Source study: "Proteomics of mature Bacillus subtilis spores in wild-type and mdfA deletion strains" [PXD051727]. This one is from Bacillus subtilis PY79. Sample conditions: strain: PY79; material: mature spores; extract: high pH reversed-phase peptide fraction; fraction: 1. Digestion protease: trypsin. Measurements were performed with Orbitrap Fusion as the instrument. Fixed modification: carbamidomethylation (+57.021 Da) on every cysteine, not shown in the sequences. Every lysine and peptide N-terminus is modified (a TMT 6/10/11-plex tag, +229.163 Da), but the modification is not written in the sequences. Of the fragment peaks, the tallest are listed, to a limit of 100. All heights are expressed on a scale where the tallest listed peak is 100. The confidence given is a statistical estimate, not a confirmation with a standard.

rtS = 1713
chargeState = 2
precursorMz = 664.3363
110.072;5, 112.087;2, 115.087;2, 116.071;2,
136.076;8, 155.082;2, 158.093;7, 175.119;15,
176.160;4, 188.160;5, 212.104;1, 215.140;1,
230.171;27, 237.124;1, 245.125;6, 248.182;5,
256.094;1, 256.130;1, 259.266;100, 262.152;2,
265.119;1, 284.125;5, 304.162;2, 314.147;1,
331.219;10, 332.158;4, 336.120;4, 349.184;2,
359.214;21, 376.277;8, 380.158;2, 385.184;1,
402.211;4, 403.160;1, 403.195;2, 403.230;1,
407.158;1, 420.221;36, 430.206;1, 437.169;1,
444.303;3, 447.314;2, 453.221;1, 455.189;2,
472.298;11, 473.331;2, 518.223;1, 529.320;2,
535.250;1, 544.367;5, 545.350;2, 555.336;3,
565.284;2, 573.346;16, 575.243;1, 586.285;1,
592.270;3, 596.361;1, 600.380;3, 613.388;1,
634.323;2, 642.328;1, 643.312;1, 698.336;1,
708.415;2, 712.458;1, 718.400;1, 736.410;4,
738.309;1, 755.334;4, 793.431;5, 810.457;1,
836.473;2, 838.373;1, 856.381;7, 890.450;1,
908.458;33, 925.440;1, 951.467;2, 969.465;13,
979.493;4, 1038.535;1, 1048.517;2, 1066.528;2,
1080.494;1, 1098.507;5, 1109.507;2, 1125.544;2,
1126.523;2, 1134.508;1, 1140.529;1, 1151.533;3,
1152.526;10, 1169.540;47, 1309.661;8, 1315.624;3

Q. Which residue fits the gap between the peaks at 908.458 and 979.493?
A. They sit 71.035 apart, and that matches alanine (A) (residue mass 71.037).

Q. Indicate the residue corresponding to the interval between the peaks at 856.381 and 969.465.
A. Peak-to-peak difference 113.084; matches leucine or isoleucine (L/I), residue mass 113.084.

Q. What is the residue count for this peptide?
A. Residues: 10.

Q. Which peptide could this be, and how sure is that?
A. ELTYGDASSR (99%)

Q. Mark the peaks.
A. 112.087 imm. R-NH3 | 136.076 imm. Y | 158.093 y1-NH3 | 175.119 y1 | 215.140 internal-LT | 230.171 tag ion | 237.124 internal-TY-CO | 245.125 y2-NH3 | 262.152 y2 | 265.119 internal-TY | 331.219 a1 | 332.158 y3-NH3 | 336.120 internal-YGD | 349.184 y3 | 359.214 b1 | 402.211 y4-H2O | 403.195 y4-NH3 | 407.158 internal-YGDA | 420.221 y4 | 437.169 internal-TYGD | 444.303 a2 | 472.298 b2 | 518.223 y5-NH3 | 535.250 y5 | 545.350 a3 | 555.336 b3-H2O | 573.346 b3 | 575.243 y6-NH3 | 592.270 y6 | 708.415 a4 | 718.400 b4-H2O | 736.410 b4 | 738.309 y7-NH3 | 755.334 y7 | 793.431 b5 | 838.373 y8-H2O | 856.381 y8 | 890.450 b6-H2O | 908.458 b6 | 969.465 y9 | 979.493 b7 | 1038.535 a8 | 1048.517 b8-H2O | 1066.528 b8